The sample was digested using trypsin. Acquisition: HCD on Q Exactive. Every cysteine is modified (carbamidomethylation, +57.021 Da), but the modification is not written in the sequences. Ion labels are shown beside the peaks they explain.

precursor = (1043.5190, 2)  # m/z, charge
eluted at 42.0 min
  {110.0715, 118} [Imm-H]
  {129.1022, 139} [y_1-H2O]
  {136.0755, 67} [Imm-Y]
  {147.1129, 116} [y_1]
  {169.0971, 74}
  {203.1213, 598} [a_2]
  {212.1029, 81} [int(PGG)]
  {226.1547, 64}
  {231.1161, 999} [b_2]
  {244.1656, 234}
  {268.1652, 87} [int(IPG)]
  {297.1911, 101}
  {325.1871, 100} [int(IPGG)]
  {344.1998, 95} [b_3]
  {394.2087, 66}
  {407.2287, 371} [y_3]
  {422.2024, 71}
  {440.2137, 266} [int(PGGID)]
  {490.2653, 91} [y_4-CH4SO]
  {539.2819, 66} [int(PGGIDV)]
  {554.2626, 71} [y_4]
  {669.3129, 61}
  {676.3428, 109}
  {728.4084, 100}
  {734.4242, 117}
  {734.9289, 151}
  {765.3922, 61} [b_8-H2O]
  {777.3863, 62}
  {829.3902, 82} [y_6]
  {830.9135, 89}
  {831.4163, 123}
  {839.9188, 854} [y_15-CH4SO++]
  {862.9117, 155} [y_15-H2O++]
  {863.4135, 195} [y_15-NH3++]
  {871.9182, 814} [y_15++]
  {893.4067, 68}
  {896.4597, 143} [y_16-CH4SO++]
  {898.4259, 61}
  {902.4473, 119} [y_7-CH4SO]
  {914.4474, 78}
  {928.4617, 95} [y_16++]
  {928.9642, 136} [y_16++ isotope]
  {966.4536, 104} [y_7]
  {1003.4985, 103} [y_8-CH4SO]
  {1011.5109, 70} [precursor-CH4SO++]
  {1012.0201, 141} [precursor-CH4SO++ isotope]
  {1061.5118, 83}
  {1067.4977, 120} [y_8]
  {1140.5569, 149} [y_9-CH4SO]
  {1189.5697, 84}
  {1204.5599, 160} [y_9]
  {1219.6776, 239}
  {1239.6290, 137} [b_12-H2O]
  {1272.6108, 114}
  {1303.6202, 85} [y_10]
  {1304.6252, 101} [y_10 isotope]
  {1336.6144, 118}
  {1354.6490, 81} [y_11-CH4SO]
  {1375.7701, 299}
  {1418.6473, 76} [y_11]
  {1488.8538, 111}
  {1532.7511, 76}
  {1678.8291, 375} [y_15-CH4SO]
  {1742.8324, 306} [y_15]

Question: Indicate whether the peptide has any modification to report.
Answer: Yes. To report: oxidation on M15.

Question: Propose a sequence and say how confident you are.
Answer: MVIPGGIDVHTHFQM(+15.99)PYK, 98%

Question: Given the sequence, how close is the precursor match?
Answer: The theoretical m/z is 1043.5161, which gives an error of +2.8 ppm.

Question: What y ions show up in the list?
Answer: y1, y3, y4, y6, y7, y8, y9, y10, y11, y15 and y16.

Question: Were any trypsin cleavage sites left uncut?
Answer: Count: 0.

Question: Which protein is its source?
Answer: Dihydropyrimidinase-related protein 3 (DPYSL3, Q14195), residues 64 to 81.